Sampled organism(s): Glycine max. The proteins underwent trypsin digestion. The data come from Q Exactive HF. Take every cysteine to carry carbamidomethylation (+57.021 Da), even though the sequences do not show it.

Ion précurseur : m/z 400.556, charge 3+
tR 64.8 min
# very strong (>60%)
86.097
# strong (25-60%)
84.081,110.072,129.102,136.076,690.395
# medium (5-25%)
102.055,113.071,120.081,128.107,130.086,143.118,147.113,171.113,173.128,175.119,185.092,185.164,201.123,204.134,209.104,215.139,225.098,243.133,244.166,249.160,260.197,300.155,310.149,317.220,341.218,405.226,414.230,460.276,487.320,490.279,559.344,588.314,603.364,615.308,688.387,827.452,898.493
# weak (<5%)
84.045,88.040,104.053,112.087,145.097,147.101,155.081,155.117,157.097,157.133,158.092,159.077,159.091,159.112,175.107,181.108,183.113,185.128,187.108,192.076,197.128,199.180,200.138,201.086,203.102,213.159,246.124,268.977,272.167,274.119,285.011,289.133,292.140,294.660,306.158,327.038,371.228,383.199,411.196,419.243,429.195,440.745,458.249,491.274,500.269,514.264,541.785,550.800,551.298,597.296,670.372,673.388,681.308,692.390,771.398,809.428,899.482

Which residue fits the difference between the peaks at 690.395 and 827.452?
For a gap of 137.057, the match is histidine (H), with residue mass 137.059.

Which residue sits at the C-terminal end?
It is arginine (R).

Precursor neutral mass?
Applying (m/z − 1.00728) × 3 yields 1198.646 Da.

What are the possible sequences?
VTTAHSLAIMR (confidence 0.99)

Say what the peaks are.
175.119: y1 +R
306.158: y2 +M
419.243: y3 +I
490.279: y4 +A
603.364: y5 +L
690.395: y6 +S
827.452: y7 +H
414.230: y7(2+)
898.493: y8 +A
500.269: y9(2+) +T
550.800: y10(2+) +T
201.123: b2 +VT
597.296: b6
158.092: y1-17
289.133: y2-17
405.226: y7-18(2+)
440.745: y8-18(2+)
541.785: y10-18(2+)
183.113: b2-18
173.128: a2
157.133: int. LA-28
175.107: int. TT-28
181.108: int. AH-28
185.092: int. TT-18
185.128: int. LA
203.102: int. TT
209.104: int. AH
225.098: int. HS
292.140: int. TAH-18
310.149: int. TAH
411.196: int. TTAH
86.097: Imm-L/I
104.053: Imm-M
110.072: Imm-H
112.087: Imm-R-17
551.298: y10(2+)+i